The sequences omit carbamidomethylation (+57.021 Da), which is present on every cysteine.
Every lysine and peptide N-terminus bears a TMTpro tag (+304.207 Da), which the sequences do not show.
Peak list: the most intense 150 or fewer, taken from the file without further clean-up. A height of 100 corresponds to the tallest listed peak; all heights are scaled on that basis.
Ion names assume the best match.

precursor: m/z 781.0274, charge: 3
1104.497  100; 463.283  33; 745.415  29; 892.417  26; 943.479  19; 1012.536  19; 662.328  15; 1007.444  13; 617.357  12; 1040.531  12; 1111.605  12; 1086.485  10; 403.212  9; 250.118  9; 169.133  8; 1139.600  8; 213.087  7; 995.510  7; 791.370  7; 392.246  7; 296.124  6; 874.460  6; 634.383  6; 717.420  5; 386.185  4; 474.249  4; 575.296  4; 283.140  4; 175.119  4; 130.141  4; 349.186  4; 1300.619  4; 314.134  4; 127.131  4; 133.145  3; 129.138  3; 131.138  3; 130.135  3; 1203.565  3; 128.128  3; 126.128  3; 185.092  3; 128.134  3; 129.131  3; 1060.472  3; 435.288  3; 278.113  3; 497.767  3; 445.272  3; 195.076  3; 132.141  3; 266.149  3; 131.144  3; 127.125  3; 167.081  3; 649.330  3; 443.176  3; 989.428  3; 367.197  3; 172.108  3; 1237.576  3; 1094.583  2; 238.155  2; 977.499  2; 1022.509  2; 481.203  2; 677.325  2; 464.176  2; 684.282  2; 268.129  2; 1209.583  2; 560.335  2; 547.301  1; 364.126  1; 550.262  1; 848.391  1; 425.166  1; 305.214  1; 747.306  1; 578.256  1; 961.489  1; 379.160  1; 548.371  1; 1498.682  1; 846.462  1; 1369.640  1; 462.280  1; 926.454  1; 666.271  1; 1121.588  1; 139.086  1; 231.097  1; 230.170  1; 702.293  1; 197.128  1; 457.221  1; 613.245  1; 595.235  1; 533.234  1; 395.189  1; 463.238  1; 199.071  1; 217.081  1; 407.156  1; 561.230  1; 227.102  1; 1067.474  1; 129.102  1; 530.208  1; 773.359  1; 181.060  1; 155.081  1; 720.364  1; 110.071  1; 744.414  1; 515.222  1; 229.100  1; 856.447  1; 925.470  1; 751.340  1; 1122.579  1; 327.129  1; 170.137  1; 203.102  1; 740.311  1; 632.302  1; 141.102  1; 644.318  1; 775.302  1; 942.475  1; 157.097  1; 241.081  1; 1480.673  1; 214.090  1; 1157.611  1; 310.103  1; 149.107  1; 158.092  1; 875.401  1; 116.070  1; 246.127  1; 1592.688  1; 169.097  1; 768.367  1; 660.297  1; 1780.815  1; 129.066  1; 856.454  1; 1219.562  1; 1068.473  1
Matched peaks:
175.119 → y1
403.212 → y3
474.249 → y4
575.296 → y5
662.328 → y6
791.370 → y7
892.417 → y8
1007.444 → y9
1104.497 → y10
1203.565 → y11
1300.619 → y12
392.246 → b1
463.283 → b2
560.335 → b3
617.357 → b4
745.415 → b5
874.460 → b6
1237.576 → b9
158.092 → y1-NH3
386.185 → y3-NH3
457.221 → y4-NH3
644.318 → y6-H2O
773.359 → y7-H2O
989.428 → y9-H2O
1086.485 → y10-H2O
1369.640 → y13-H3PO4
1498.682 → y14-H3PO4
1780.815 → y17-H3PO4
445.272 → b2-H2O
856.447 → b6-H2O
943.479 → b7-H3PO4
1040.531 → b8-H3PO4
1139.600 → b9-H3PO4
1219.562 → b9-H2O
435.288 → a2
717.420 → a5
846.462 → a6
1209.583 → a9
141.102 → AP-CO internal
155.081 → PG internal
169.097 → AP internal
169.133 → PV-CO internal
185.092 → PD-CO internal
197.128 → PV internal
199.071 → DT-H2O internal
203.102 → TE-CO internal
213.087 → PD internal
217.081 → DT internal
229.100 → PM internal
231.097 → TE internal
283.140 → PGQ internal
296.124 → PDT-H2O internal
314.134 → PDT internal
364.126 → S[+79.9663]PV internal
443.176 → PDTE internal
530.208 → PDTES internal
305.214 → whole tag
126.128 → reporter ion
127.125 → reporter ion
127.131 → reporter ion
128.128 → reporter ion
128.134 → reporter ion
129.131 → reporter ion
129.138 → reporter ion
130.135 → reporter ion
130.141 → reporter ion
131.138 → reporter ion
131.144 → reporter ion
132.141 → reporter ion
133.145 → reporter ion
170.137 → PV-CO internal M+1
214.090 → PD internal M+1
Possible identities:
1) SAPGQES[+79.9663]PVPDTESTAPMR [very strong]
Mods: phosphorylation on S7 | Elemental formula: C88[13C]7H155N24[15N]2O38PS | Calculated mass: 2340.0629 Da | Mass error: -1.1 ppm | Bonds covered: 17 of 18 | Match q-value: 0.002 | Precursor neutral mass: 2340.060 Da

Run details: The sample material stems from Rattus norvegicus. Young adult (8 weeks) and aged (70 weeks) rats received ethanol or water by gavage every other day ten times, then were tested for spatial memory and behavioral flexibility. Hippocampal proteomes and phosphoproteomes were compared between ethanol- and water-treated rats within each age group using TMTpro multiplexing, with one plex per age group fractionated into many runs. The enzyme used for digestion was trypsin. The data come from Q Exactive HF.